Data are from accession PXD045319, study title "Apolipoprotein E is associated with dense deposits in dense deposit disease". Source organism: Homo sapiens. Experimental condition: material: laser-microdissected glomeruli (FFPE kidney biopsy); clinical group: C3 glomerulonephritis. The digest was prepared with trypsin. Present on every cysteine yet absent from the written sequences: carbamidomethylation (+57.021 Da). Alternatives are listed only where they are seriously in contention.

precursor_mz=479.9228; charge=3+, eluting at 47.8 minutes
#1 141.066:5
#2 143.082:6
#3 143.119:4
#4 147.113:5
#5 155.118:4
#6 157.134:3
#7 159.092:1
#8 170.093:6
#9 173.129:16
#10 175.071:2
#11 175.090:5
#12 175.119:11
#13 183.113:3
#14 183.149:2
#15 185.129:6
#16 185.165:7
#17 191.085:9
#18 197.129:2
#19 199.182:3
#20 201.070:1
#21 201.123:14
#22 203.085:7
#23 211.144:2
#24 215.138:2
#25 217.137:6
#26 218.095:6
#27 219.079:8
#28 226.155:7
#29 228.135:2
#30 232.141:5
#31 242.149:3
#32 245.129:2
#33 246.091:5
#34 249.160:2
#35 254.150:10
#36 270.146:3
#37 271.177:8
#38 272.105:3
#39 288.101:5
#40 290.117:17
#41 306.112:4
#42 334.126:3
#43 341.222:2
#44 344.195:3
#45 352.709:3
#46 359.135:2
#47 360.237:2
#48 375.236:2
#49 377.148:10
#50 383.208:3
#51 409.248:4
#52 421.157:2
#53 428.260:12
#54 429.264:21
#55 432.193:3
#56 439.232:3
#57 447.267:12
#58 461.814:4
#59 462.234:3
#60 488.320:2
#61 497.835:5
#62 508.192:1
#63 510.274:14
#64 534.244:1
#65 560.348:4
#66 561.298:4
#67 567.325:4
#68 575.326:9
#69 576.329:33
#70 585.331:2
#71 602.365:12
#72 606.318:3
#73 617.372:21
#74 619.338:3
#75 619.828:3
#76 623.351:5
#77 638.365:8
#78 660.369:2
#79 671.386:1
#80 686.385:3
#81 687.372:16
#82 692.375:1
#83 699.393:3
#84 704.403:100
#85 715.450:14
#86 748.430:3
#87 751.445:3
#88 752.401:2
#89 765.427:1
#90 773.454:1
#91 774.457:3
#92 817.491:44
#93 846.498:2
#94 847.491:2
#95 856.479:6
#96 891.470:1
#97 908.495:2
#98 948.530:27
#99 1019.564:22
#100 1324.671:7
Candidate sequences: {"LSSMAMISGLSGRK": 0.99}
Mods: none | Elemental formula: C59H108N18O19S2 | Matched intensity: 54% | Bond coverage: 11 of 13
Labelled peaks:
- 147.113: y(1)
- 173.129: a(2)
- 175.071: internal SS
- 175.090: internal MA-CO
- 183.113: b(2)-H2O
- 191.085: internal SM-CO
- 201.070: internal SM-H2O
- 201.123: b(2)
- 203.085: internal MA
- 219.079: internal SM
- 270.146: b(3)-H2O
- 272.105: internal SMA-H2O
- 288.101: internal SSM-H2O
- 290.117: internal SMA
- 306.112: internal SSM
- 334.126: internal MAM
- 344.195: y(7)-NH3++
- 352.709: y(7)++
- 360.237: y(3)
- 377.148: internal SSMA
- 409.248: y(8)++
- 421.157: internal SMAM
- 447.267: y(4)
- 560.348: y(5)
- 617.372: y(6)
- 686.385: y(7)-H2O
- 687.372: y(7)-NH3
- 704.403: y(7)
- 817.491: y(8)
- 948.530: y(9)
- 1019.564: y(10)
- 1324.671: y(13)